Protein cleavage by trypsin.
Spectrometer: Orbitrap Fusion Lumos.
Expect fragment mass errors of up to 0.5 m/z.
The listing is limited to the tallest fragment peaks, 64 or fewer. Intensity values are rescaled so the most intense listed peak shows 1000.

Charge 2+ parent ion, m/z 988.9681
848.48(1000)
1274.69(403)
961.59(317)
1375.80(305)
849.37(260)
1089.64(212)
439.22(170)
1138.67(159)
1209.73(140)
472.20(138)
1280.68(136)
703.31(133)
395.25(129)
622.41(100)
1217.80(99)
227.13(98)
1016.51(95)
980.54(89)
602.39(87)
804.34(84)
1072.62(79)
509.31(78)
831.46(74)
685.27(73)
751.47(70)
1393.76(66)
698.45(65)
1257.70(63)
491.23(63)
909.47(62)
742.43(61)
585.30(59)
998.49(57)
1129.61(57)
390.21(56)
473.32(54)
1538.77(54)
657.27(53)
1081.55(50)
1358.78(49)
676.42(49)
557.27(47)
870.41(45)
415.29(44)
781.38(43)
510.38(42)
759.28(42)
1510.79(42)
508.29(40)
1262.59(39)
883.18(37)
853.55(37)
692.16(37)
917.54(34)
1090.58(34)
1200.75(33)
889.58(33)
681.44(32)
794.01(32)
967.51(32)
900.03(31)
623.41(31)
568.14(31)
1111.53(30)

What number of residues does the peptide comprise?
The peptide has 17 residues.

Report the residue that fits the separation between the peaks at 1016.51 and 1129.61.
The peaks are 113.10 apart, matching leucine or isoleucine (L/I) with residue mass 113.08.

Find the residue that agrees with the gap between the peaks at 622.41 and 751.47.
That is a gap of 129.06, so it matches glutamate (E) (residue mass 129.04).

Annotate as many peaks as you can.
395.25 [y3+], 509.31 [y4+], 622.41 [y5+], 751.47 [y6+], 848.48 [y7+], 961.59 [y8+], 1089.64 [y9+], 1217.80 [y10+], 1274.69 [y11+], 1375.80 [y12+], 1538.77 [y13+], 883.18 [y15++], 439.22 [b4+], 602.39 [b5+], 703.31 [b6+], 1016.51 [b9+], 1129.61 [b10+], 491.23 [y4-H2O+], 831.46 [y7-NH3+], 1072.62 [y9-NH3+], 1200.75 [y10-NH3+], 1257.70 [y11-NH3+], 1358.78 [y12-NH3+], 585.30 [b5-NH3+], 685.27 [b6-H2O+], 742.43 [b7-H2O+], 870.41 [b8-H2O+], 998.49 [b9-H2O+], 1111.53 [b10-H2O+], 1209.73 [b11-NH3+], 623.41 [y5+ iso1], 849.37 [y7+ iso1], 1090.58 [y9+ iso1]

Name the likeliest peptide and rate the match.
  (pyro)-QTPEYTGQQLPELNGYR (99%)

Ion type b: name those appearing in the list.
b4, b5, b6, b9 and b10.